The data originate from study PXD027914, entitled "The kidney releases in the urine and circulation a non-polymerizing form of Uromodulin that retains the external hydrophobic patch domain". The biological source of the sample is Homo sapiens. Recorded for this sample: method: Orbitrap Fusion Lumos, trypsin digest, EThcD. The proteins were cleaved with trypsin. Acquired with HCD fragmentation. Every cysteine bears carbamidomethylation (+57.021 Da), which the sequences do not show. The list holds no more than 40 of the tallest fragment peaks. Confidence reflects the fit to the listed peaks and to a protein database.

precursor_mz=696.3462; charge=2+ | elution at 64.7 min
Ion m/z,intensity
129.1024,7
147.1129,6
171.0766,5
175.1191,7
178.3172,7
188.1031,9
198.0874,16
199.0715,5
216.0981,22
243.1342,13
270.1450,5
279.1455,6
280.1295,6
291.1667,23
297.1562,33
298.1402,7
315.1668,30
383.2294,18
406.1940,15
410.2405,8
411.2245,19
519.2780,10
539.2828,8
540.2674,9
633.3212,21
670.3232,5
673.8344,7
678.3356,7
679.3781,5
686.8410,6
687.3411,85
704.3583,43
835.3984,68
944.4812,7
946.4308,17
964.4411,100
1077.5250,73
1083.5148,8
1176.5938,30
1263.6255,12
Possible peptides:
  QSVIEMANLDGSK [high, 99%]
PTMs: none | Molecular formula: C57H98N16O22S | Precursor error: +1.2 ppm | Share of listed intensity explained: 89% | Cleavages seen: 11 of 12 | From protein: Pro-epidermal growth factor (EGF, P01133) | Protein positions: 663-675 | Protein's organism: Homo sapiens | Order not fixed by the main ion series: G11-S12
Explained peaks: 147.1129 is y1 | 291.1667 is y3 | 406.1940 is y4 | 519.2780 is y5 | 633.3212 is y6 | 704.3583 is y7 | 835.3984 is y8 | 964.4411 is y9 | 1077.5250 is y10 | 1176.5938 is y11 | 1263.6255 is y12 | 216.0981 is b2 | 315.1668 is b3 | 129.1024 is y1-H2O | 946.4308 is y9-H2O | 198.0874 is b2-H2O | 199.0715 is b2-NH3 | 297.1562 is b3-H2O | 298.1402 is b3-NH3 | 410.2405 is b4-H2O | 411.2245 is b4-NH3 | 539.2828 is b5-H2O | 540.2674 is b5-NH3 | 670.3232 is b6-H2O | 1083.5148 is b10-H2O | 188.1031 is a2 | 687.3411 is precursor-H2O 2+ | 243.1342 is int(IE)